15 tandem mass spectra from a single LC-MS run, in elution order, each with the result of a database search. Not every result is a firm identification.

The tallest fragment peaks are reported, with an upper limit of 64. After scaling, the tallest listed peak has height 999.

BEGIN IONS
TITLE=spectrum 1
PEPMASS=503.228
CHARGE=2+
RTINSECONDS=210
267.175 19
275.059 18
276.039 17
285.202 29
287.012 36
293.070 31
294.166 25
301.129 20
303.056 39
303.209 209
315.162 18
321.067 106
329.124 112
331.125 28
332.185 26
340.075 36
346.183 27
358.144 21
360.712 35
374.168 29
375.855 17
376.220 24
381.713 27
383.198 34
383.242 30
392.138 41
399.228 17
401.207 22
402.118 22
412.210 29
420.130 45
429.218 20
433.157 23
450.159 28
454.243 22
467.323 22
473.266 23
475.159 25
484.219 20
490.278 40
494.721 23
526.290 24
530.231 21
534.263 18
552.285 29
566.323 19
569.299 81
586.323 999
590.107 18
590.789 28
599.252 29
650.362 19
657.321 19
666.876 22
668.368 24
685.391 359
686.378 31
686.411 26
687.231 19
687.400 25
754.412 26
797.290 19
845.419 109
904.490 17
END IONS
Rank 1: C[Carbamidomethyl]C[Carbamidomethyl]VPADKR - 95%
Formula: C39H68N14O13S2
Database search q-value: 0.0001
Order not fixed by the main ion series: P4-D6, K7-R8
Peak assignments:
303.209 → y2
586.323 → y5
685.391 → y6
845.419 → y7
321.067 → b2
420.130 → b3
285.202 → y2-H2O
401.207 → y3-NH3
569.299 → y5-NH3
668.368 → y6-NH3
303.056 → b2-H2O
402.118 → b3-H2O
293.070 → a2
392.138 → a3
494.721 → p-NH3^2
315.162 → internal ADK

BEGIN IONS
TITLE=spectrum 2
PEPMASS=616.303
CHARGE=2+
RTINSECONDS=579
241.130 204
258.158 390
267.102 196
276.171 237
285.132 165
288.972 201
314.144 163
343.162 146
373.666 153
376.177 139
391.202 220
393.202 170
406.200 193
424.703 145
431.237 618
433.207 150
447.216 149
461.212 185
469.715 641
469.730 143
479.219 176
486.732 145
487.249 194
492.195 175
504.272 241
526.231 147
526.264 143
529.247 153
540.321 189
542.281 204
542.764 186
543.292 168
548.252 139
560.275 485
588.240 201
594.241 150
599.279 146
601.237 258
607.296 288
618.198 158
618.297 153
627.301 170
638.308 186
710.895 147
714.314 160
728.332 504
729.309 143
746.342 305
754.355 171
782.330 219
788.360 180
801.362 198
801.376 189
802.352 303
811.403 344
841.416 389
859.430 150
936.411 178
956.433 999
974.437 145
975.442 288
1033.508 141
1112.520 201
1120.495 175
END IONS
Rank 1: FKDLGE[Dehydrated]EHFK - 65%; else FKDLGEE[Dehydrated]HFK - 20%
The peaks do not settle the modification site.
Peak assignments for the first candidate:
431.237 → y3
560.275 → y4
728.332 → y6
841.416 → y7
956.433 → y8
542.764 → y9^2
276.171 → b2
391.202 → b3
504.272 → b4
801.376 → b7
469.715 → b8^2
542.281 → y4-H2O
258.158 → b2-H2O
487.249 → b4-NH3
543.292 → b5-H2O
461.212 → b8-NH3^2
607.296 → p-H2O^2
285.132 → internal HF

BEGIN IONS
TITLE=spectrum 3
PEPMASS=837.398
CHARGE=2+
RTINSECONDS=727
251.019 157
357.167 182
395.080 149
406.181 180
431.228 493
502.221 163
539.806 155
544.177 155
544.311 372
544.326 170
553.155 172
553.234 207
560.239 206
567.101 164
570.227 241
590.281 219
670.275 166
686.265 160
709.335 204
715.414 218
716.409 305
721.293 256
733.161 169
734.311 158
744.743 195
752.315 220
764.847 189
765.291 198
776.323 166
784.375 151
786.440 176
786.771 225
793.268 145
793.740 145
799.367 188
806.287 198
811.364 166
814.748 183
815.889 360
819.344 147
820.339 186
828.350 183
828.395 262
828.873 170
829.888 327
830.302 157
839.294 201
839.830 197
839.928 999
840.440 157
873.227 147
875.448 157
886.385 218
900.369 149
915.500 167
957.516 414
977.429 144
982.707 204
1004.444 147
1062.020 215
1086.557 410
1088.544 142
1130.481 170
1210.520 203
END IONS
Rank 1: LTEDEEGNAK[Carbamyl]LQQR - 40%
Peak assignments:
431.228 → y3
544.326 → y4
715.414 → y5
786.440 → y6
957.516 → y8
1086.557 → y9
1130.481 → b10
570.227 → b5-H2O
828.395 → p-H2O^2
828.873 → p-NH3^2

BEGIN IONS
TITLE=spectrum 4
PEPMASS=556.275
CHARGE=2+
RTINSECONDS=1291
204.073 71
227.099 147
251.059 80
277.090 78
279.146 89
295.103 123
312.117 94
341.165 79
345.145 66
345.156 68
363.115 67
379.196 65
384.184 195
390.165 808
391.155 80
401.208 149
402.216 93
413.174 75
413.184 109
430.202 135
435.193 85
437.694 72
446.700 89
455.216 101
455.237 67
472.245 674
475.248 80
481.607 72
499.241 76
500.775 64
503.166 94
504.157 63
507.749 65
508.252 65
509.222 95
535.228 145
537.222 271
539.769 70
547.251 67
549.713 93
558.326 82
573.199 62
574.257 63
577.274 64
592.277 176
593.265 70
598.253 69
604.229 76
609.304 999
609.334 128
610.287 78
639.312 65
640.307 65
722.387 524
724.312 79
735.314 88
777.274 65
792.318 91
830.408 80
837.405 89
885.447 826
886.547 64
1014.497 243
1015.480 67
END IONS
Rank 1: PEYIHAPER - 99%
Formula: C50H74N14O15
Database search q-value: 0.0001
Order not fixed by the main ion series: P7-R9
Peak assignments:
401.208 → y3
472.245 → y4
609.304 → y5
722.387 → y6
885.447 → y7
1014.497 → y8
507.749 → y8^2
227.099 → b2
390.165 → b3
640.307 → b5
384.184 → y3-NH3
455.216 → y4-NH3
592.277 → y5-NH3
499.241 → y8-NH3^2
435.193 → internal HAPE
508.252 → y8^2 13C

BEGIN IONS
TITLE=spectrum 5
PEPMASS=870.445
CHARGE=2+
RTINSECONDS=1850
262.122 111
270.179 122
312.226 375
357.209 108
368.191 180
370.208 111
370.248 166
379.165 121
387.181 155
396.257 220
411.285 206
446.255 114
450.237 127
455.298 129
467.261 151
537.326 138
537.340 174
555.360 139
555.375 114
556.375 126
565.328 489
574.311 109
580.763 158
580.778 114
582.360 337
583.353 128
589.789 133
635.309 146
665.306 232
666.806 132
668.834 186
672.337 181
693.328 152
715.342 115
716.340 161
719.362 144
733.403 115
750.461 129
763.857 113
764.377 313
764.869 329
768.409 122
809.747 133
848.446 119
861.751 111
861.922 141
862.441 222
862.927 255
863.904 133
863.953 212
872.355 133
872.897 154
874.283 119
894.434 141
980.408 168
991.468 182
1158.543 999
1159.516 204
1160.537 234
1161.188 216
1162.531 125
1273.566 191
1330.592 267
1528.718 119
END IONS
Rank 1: unidentified

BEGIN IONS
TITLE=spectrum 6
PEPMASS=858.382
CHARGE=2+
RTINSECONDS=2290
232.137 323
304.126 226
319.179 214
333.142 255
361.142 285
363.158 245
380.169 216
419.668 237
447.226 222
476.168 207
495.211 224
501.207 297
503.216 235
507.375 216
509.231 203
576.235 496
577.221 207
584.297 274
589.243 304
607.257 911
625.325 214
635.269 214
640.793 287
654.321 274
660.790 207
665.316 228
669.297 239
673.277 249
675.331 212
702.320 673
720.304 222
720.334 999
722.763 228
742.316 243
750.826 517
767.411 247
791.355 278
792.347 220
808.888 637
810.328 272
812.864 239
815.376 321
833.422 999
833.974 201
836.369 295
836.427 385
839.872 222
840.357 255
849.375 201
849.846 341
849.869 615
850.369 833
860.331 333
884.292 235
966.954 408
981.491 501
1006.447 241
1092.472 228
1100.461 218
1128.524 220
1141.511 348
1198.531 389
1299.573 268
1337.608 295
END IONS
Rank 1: NTYGT[Dehydrated]GC[Carbamidomethyl]FLLC[Carbamidomethyl]NTGR - 40%
Peak assignments:
232.137 → y2
447.226 → y4
607.257 → y5
720.334 → y6
833.422 → y7
640.793 → y11^2
1337.608 → y12
669.297 → y12^2
750.826 → y13^2
576.235 → b6
589.243 → y5-H2O
702.320 → y6-H2O
660.790 → y12-NH3^2
742.316 → y13-NH3^2
792.347 → y14-H2O^2
361.142 → b3-H2O
501.207 → b5-H2O
1092.472 → b10-NH3
849.375 → p-H2O^2
849.869 → p-NH3^2
304.126 → internal YGT[Dehydrated]
850.369 → p-NH3^2 13C

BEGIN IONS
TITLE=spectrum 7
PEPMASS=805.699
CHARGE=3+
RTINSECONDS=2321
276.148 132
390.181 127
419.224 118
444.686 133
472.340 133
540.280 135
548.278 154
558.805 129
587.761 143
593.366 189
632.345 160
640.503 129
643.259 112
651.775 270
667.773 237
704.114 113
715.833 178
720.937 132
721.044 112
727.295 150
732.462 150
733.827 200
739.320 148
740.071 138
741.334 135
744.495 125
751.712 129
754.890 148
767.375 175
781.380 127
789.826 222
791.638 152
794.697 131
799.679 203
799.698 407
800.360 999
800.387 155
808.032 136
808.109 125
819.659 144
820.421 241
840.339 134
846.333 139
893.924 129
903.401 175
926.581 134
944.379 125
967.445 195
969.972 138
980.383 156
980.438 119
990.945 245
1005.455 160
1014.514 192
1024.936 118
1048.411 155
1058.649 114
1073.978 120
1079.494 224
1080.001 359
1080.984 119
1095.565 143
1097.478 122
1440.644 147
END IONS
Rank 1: QEN[Deamidated]AVSHHTWEFQTSNPVFR - 20%; else QENAVSHHTWEFQ[Deamidated]TSNPVFR - 10%
The peaks do not settle the modification site.
Peak assignments for the first candidate:
632.345 → y5
820.421 → y7
1095.565 → y9
548.278 → y9^2
1079.494 → y18^2
651.775 → b11-H2O^2
789.826 → b13-NH3^2
840.339 → b14-NH3^2
799.698 → p-H2O^3
1080.001 → y18^2 13C

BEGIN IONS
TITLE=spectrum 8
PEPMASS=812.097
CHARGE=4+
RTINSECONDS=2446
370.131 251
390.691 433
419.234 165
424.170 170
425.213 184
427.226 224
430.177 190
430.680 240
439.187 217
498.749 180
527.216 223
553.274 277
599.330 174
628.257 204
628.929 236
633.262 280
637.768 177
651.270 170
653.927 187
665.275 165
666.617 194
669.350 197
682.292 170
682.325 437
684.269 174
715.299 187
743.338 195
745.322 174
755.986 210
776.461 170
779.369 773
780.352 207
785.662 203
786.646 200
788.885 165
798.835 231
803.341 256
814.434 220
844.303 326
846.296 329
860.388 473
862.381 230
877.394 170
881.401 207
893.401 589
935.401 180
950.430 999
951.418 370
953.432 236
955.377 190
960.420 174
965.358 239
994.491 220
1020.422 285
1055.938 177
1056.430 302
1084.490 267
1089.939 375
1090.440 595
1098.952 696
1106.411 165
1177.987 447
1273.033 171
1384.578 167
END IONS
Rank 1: LHC[Carbamidomethyl]N[Deamidated]SAC[Carbamidomethyl]LTNTIHC[Carbamidomethyl]PEEASVGNPEGAFMK - 80%
Peak assignments:
425.213 → y3
553.274 → y5
682.325 → y6
779.369 → y7
893.401 → y8
950.430 → y9
684.269 → b6
844.303 → b7
1098.952 → b19^2
1273.033 → y23-NH3^2
628.257 → b11-H2O^2
1089.939 → b19-H2O^2
1090.440 → b19-NH3^2
633.262 → internal PEGAFM

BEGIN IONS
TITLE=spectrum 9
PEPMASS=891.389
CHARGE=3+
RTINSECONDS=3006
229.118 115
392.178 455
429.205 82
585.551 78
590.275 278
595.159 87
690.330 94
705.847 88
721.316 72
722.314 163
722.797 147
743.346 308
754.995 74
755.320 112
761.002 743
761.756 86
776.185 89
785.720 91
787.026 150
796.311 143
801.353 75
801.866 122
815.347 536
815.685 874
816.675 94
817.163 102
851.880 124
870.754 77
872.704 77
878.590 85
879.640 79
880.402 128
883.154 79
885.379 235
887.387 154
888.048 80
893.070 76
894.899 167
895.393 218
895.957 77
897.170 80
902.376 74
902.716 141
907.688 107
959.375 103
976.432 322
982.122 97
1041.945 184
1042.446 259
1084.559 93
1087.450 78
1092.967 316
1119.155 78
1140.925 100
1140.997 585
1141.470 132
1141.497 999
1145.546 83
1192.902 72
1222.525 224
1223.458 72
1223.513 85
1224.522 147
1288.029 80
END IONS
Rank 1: VEYPTMYSTDPEN[Deamidated]GHIFNC[Carbamidomethyl]IQR - 75%; else VEYPTMYSTDPENGHIFN[Deamidated]C[Carbamidomethyl]IQR - 5%
The peaks do not settle the modification site.
Peak assignments for the first candidate:
690.330 → y5
743.346 → y12^2
894.899 → y15^2
976.432 → y16^2
1041.945 → y17^2
1140.997 → y19^2
761.002 → y19^3
1222.525 → y20^2
229.118 → b2
392.178 → b3
590.275 → b5
721.316 → b6
885.379 → p-H2O^3
895.393 → y15^2 13C
1042.446 → y17^2 13C
1141.497 → y19^2 13C

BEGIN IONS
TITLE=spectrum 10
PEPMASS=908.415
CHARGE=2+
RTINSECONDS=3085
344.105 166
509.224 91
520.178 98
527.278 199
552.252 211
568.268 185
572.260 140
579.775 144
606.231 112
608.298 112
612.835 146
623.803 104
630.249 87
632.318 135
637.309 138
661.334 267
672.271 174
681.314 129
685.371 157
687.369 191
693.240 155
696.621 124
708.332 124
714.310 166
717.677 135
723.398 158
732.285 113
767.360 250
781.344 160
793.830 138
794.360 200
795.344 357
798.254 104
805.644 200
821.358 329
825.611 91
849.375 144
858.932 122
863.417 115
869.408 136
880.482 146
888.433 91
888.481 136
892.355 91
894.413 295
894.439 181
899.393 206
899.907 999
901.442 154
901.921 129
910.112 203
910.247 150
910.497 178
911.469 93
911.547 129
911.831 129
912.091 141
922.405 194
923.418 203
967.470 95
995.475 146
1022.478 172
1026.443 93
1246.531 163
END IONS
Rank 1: LDDLNSHVTC[Carbamidomethyl]SVYHR - 60%
Peak assignments:
661.334 → y5
821.358 → y6
922.405 → y7
579.775 → y9^2
794.360 → y13^2
795.344 → b7
894.439 → b8
995.475 → b9
767.360 → a7
967.470 → a9
899.393 → p-H2O^2
899.907 → p-NH3^2

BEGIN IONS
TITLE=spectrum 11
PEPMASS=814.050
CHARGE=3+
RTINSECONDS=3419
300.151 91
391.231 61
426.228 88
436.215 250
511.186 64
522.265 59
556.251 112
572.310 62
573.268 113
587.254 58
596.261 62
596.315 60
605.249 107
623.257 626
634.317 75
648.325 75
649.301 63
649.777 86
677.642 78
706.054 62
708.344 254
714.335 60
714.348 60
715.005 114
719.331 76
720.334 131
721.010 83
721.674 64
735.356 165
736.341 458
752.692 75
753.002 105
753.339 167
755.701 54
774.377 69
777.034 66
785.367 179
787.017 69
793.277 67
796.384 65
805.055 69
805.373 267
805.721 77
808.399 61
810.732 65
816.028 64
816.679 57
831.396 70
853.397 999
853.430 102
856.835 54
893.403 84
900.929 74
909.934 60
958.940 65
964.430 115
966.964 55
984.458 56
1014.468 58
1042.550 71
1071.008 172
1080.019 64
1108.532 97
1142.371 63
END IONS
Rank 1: DAIPE[Dehydrated]NLPPLTADFAEDKDVC[Carbamidomethyl]K - 40%
Peak assignments:
893.403 → y7
964.430 → y8
556.251 → y9^2
853.397 → y15^2
909.934 → y16^2
966.964 → y17^2
1071.008 → y19^2
714.335 → y19^3
300.151 → b3
735.356 → b7
1042.550 → b10
900.929 → y16-H2O^2
605.249 → b6-NH3
436.215 → internal IPE[Dehydrated]N

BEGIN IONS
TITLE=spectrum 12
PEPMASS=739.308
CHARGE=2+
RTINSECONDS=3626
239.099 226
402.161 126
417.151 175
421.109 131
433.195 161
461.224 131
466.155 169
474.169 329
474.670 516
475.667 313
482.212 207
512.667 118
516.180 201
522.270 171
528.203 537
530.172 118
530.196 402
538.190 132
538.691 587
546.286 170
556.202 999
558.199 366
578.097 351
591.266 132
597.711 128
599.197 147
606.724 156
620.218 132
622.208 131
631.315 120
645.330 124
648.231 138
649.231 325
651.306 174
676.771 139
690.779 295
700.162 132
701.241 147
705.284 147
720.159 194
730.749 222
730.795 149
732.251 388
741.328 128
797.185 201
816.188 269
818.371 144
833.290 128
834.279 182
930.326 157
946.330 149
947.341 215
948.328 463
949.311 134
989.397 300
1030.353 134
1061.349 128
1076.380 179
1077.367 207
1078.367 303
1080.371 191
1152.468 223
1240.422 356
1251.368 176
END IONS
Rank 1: PPMYSGTFDC[Carbamidomethyl]FR - 40%
Peak assignments:
482.212 → y3
989.397 → y8
1152.468 → y9
690.779 → y11^2
730.795 → p-NH3^2

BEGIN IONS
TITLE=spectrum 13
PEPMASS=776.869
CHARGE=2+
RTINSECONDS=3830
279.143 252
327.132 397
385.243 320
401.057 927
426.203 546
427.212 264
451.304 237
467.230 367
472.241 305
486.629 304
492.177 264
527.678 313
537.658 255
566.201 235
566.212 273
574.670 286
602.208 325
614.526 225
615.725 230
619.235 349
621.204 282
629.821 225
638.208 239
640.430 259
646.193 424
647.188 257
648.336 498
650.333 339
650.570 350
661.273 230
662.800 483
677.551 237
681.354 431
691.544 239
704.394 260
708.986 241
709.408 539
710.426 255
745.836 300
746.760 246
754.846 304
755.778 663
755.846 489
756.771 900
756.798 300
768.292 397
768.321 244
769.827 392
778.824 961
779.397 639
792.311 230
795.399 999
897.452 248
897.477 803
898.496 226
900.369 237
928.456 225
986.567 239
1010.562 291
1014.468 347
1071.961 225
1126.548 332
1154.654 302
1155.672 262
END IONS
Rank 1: YYVLSMFPYPSGK at M+1 - 55%
Peak assignments:
648.336 → y6
795.399 → y7
1126.548 → y10
327.132 → b2
426.203 → b3

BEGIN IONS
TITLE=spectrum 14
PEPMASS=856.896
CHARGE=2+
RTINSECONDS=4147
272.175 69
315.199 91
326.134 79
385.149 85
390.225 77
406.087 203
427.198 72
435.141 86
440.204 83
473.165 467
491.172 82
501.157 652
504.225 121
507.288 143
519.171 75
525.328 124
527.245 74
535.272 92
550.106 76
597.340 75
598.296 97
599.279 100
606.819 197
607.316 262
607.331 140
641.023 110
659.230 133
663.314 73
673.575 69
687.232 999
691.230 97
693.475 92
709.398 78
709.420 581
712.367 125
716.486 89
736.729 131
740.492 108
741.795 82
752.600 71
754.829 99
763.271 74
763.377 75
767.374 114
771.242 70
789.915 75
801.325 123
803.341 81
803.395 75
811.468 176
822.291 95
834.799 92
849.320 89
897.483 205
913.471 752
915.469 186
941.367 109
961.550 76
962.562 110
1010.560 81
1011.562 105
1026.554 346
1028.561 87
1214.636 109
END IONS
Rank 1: C[Pyro-carbamidomethyl]EDIWLGM[Oxidation]PSPIPAK - 35%
Peak assignments:
315.199 → y3
709.420 → y7
913.471 → y9
1026.554 → y10
606.819 → y11^2
501.157 → b4
687.232 → b5
962.562 → y10-CH4SO
712.367 → y13-NH3^2
473.165 → a4
504.225 → internal WLGM[Oxidation]
607.316 → y11^2 13C

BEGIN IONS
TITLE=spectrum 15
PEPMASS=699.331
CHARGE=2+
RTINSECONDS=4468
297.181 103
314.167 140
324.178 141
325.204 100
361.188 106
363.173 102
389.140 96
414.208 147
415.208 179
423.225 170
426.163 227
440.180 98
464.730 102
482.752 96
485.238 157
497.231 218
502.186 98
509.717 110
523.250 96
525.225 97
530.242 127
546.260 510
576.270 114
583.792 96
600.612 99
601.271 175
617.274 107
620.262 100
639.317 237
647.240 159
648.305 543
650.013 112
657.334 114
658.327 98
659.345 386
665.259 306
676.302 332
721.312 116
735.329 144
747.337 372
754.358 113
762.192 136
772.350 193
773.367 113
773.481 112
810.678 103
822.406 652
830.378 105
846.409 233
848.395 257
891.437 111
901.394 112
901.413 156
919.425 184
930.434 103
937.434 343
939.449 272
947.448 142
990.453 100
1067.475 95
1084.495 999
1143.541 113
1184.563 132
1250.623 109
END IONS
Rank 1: DVVFDYLHATAF - 90%
Formula: C67H92N14O19
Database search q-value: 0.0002
Order not fixed by the main ion series: D1-V3, H8-F12
Peak assignments:
546.260 → y5
659.345 → y6
822.406 → y7
937.434 → y8
1084.495 → y9
314.167 → b3
576.270 → b5
919.425 → y8-H2O
721.312 → b6-H2O
1143.541 → b10-H2O
414.208 → internal YLH
426.163 → internal FDY
525.225 → internal VFDY

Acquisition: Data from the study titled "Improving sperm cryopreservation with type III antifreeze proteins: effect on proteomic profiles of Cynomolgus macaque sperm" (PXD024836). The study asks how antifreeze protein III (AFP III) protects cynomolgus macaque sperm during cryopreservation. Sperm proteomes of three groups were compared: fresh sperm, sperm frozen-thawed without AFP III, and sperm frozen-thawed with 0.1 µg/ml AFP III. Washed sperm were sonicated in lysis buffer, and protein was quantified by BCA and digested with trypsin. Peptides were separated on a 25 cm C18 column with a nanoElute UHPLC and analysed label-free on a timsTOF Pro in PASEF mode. Enzymatic digestion was performed using trypsin. The spectra were recorded on timsTOF Pro.